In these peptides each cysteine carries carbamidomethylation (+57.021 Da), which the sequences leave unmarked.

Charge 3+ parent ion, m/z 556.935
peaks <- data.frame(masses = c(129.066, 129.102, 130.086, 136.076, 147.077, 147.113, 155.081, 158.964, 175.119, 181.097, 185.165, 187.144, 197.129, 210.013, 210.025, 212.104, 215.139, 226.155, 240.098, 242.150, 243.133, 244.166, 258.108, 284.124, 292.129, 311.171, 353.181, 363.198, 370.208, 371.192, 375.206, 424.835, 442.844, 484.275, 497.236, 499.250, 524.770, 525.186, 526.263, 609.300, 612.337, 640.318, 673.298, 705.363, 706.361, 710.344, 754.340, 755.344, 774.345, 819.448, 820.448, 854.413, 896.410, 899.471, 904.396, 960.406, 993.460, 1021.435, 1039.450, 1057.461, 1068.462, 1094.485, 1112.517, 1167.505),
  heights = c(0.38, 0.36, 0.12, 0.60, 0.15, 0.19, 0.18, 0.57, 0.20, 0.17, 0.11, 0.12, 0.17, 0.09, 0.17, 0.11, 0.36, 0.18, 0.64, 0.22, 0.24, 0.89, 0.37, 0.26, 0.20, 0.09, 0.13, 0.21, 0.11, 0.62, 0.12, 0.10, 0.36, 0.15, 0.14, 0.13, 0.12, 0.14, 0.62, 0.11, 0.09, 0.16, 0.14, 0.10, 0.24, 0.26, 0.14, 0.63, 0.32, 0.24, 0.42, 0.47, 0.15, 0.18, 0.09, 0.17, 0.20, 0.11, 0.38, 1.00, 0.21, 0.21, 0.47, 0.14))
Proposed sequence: LEQIQPGETM(ox)YSTR
Posterior probability: 99%
Molecular formula: C70H113N19O26S | Calculated monoisotopic mass: 1667.7825 Da | Intensity explained: 39% | Cleavages seen: 10 of 13 | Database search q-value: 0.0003 | Protein: Beta propeller domain containing protein (NVIE_002220, A0A060HML7) | Residues: 518-531 | Species: Nitrososphaera viennensis | Precursor neutral mass: 1667.783 Da | Order not fixed by the main ion series: L1-E2, G7-E8, S12-T13
Matched peaks:
175.119  y1
363.198  y3
526.263  y4
673.298  y5
774.345  y6
960.406  y8
1057.461  y9
243.133  b2
371.192  b3
484.275  b4
612.337  b5
609.300  y5-CH4SO
710.344  y6-CH4SO
896.410  y8-CH4SO
993.460  y9-CH4SO
1039.450  y9-H2O
1167.505  y10-H2O
353.181  b3-H2O
215.139  a2
284.124  int(PGE)
370.208  int(QIQ)
499.250  int(EQIQ)
136.076  immonium Y

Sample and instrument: The sample was prepared from Nitrososphaera viennensis EN76. The sample: strain: EN76; material: membrane fraction; medium: freshwater medium with ammonium chloride and pyruvate; setting: continuous bioreactor culture; extract: n-dodecyl-beta-D-maltoside solubilised membrane proteins, gel bands. Digested with trypsin. Acquired on Q Exactive HF. Where isotope peaks gave a fragment's charge, it was converted to its singly charged m/z.